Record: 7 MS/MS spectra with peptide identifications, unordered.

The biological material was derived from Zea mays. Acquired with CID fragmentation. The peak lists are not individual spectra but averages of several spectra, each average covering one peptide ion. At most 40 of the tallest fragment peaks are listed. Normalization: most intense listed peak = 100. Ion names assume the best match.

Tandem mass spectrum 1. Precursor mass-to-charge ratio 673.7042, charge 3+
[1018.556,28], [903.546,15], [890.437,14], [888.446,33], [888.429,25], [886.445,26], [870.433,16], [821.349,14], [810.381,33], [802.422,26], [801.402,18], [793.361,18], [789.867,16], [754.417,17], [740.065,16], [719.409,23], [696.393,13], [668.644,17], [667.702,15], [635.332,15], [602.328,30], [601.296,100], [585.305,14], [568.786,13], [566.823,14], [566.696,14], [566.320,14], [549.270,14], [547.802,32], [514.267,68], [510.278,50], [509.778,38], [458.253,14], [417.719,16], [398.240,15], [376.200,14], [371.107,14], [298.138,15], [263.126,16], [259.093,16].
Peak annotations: 514.267 is y6; 601.296 is y7; 801.402 is y9; 888.446 is y10; 719.409 is b7; 903.546 is b9; 1018.556 is b10; 509.778 is b10++; 566.320 is b11++; 870.433 is y10-H2O; 667.702 is precursor-H2O+++; 566.823 is b11++ iso1
Leading candidate: NGAIHLLALDLSSLSGGAPGR
Confidence in the match: 90%
Alternative assignments: none

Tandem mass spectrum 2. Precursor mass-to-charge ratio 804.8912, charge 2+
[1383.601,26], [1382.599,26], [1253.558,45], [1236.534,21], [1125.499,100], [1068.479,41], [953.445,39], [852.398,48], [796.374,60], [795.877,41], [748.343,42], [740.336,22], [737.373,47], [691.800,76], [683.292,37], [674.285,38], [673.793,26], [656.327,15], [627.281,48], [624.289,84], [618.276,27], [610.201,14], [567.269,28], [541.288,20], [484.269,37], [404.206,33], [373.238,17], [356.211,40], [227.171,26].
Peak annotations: 404.206 is y4; 567.269 is y5; 624.289 is y6; 737.373 is y7; 852.398 is y8; 953.445 is y9; 1068.479 is y10; 1125.499 is y11; 1253.558 is y12; 627.281 is y12++; 1382.599 is y13; 691.800 is y13++; 748.343 is y14++; 227.171 is b2; 356.211 is b3; 484.269 is b4; 541.288 is b5; 656.327 is b6; 1236.534 is y12-NH3; 618.276 is y12-H2O++; 683.292 is y13-NH3++; 740.336 is b7-NH3; 795.877 is precursor-H2O++; 796.374 is precursor-NH3++; 1383.601 is y13 iso1
Leading candidate: LLEQGN(+0.98)TDLGYDAAK
Confidence in the match: 99%
Alternative assignments: none

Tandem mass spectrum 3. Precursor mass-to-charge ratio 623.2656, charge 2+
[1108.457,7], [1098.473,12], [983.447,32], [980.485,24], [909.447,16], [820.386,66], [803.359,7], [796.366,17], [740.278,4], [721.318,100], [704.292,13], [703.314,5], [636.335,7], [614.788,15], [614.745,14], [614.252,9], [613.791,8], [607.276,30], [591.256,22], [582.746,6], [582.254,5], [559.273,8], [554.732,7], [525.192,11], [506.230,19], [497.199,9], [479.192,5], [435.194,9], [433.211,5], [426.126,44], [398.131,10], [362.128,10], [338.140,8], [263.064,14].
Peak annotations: 435.194 is y3; 506.230 is y4; 607.276 is y5; 721.318 is y6; 820.386 is y7; 983.447 is y8; 1098.473 is y9; 263.064 is b2; 426.126 is b3; 525.192 is b4; 740.278 is b6; 703.314 is y6-H2O; 704.292 is y6-NH3; 803.359 is y7-NH3; 362.128 is b3-CH4SO; 398.131 is a3; 497.199 is a4; 591.256 is precursor-CH4SO++; 614.252 is precursor-H2O++; 614.745 is precursor-NH3++
Leading candidate: M(+15.99)DYVNTAMER
Confidence in the match: 99%
Alternative assignments: none

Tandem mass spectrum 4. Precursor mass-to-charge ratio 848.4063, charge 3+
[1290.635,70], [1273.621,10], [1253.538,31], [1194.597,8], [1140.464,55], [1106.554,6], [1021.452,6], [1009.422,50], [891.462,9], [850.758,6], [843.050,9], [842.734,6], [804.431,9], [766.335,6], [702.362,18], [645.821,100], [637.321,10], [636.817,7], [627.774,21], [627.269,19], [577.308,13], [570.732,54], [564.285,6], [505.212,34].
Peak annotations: 577.308 is y5; 804.431 is y7; 891.462 is y8; 1106.554 is y10; 1290.635 is y12; 645.821 is y12++; 702.362 is y13++; 564.285 is b5; 766.335 is b7; 1009.422 is b9; 505.212 is b9++; 1140.464 is b10; 570.732 is b10++; 1253.538 is b11; 627.269 is b11++; 1273.621 is y12-NH3; 636.817 is y12-H2O++; 627.774 is b11++ iso1; 637.321 is y12-H2O++ iso1
Leading candidate: NAHIQDSDQMLPSNTSNITIDTK
Confidence in the match: 90%
Alternative assignments: none

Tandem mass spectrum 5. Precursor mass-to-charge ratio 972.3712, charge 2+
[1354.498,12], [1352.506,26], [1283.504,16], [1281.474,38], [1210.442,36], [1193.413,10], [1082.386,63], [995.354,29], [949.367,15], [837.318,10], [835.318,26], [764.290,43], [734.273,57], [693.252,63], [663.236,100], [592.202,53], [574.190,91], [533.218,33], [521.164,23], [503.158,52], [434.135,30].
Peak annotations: 533.218 is y5; 693.252 is y6; 764.290 is y7; 835.318 is y8; 995.354 is y9; 1082.386 is y10; 1210.442 is y11; 1281.474 is y12; 1352.506 is y13; 434.135 is b3; 521.164 is b4; 592.202 is b5; 663.236 is b6; 734.273 is b7; 949.367 is b9; 1193.413 is y11-NH3; 503.158 is b4-H2O; 574.190 is b5-H2O
Leading candidate: (+42.01)-MMESAAAQSC(+57.02)AAC(+57.02)GDDAR
Confidence in the match: 99%
Alternative assignments: none

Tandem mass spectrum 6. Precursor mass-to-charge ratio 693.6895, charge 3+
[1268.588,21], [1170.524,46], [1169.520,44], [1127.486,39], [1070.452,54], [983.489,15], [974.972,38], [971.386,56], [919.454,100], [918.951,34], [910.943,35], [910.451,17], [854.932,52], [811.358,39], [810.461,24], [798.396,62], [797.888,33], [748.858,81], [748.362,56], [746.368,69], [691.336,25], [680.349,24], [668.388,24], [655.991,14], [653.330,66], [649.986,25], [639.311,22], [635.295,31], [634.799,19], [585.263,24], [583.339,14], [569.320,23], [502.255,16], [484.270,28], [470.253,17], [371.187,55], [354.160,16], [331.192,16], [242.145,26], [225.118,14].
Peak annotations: 331.192 is y3; 502.255 is y5; 639.311 is y6; 811.358 is y8; 971.386 is y9; 1070.452 is y10; 1169.520 is y11; 585.263 is y11++; 1268.588 is y12; 634.799 is y12++; 691.336 is y13++; 748.858 is y14++; 798.396 is y15++; 854.932 is y16++; 919.454 is y17++; 655.991 is y18+++; 242.145 is b2; 371.187 is b3; 484.270 is b4; 583.339 is b5; 910.451 is y17-H2O++; 910.943 is y17-NH3++; 974.972 is y18-NH3++; 225.118 is b2-NH3; 354.160 is b3-NH3; 680.349 is b6-H2O; 470.253 is internal QELV; 1170.524 is y11 iso1
Leading candidate: LQELVN(+0.98)LVVVC(+57.02)GDHGNPSK
Confidence in the match: 99%
Alternative assignments: none

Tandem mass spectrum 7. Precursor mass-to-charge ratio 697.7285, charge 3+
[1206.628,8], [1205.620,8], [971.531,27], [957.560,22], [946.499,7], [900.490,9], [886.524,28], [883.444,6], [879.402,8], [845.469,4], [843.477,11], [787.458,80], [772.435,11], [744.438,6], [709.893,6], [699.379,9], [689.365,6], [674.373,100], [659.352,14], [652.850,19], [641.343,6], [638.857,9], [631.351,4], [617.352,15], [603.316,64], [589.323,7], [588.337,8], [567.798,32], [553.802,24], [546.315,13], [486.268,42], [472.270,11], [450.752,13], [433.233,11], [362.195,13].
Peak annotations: 362.195 is y3; 433.233 is y4; 546.315 is y5; 617.352 is y6; 674.373 is y7; 787.458 is y8; 886.524 is y9; 957.560 is y10; 659.352 is b6; 772.435 is b7; 843.477 is b8; 900.490 is b9; 450.752 is b9++; 971.531 is b10; 486.268 is b10++; 567.798 is b11++; 1205.620 is b12; 603.316 is b12++; 652.850 is b13++; 641.343 is b6-H2O; 631.351 is a6; 744.438 is a7; 1206.628 is b12 iso1
Leading candidate: LLAHSHLAGAYAVLGAIASQK
Confidence in the match: 99%
Alternative assignments: none